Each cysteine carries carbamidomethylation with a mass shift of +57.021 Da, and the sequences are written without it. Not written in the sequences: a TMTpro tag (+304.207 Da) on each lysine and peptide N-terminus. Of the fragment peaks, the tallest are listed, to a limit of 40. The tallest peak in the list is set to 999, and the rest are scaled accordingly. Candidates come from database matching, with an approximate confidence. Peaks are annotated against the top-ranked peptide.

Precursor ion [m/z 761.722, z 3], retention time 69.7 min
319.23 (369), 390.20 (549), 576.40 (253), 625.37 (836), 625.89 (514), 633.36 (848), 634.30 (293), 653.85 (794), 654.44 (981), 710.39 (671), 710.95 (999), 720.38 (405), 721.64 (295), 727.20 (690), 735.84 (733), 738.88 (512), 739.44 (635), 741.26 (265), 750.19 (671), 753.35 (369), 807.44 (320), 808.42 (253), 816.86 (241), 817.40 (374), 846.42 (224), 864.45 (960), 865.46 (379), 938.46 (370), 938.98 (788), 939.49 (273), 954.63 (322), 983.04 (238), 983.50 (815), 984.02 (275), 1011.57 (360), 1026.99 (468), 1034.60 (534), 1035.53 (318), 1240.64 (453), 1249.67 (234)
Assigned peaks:
| m/z | ion |
|---|---|
| 319.23 | y(3) |
| 390.20 | y(4) |
| 576.40 | y(6) |
| 633.36 | y(7) |
| 720.38 | y(8) |
| 807.44 | y(9) |
| 864.45 | y(10) |
| 1034.60 | y(12) |
| 1249.67 | b(9) |
| 653.85 | b(10) 2+ |
| 710.39 | b(11) 2+ |
| 738.88 | b(12) 2+ |
| 983.04 | b(18) 2+ |
| 1026.99 | b(19) 2+ |
| 846.42 | y(10)-H2O |
| 816.86 | b(14)-H2O 2+ |
| 938.46 | b(17)-H2O 2+ |
| 634.30 | y(7) 13C |
| 865.46 | y(10) 13C |
| 1035.53 | y(12) 13C |
Interpretation: SPEGFEGQLGLGSSGSVASGR (prob. 0.90)
Modified residues: only the fixed ones; Calculated monoisotopic mass: 2282.1463 Da; Matched intensity: 45%; Cleavages seen: 10 of 20; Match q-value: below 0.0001; Source protein: Malonyl CoA-acyl carrier protein transacylase (KY5_7338, A0A291QLG2); Protein positions: 1902-1922; Species: Streptomyces formicae; Neutral mass: 2282.144 Da; Residues whose order the peaks leave open: S1-L9, S16-V17, G20-R21

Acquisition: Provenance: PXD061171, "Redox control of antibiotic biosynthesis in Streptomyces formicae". The sample originates from Streptomyces formicae. Sample conditions: material: whole-cell biomass; medium: SFM agar; time: 5 days growth. Digestion of the proteins employed trypsin. Instrument: Orbitrap Eclipse; fragmentation: CID. Fragment m/z values are accurate only to about 0.5.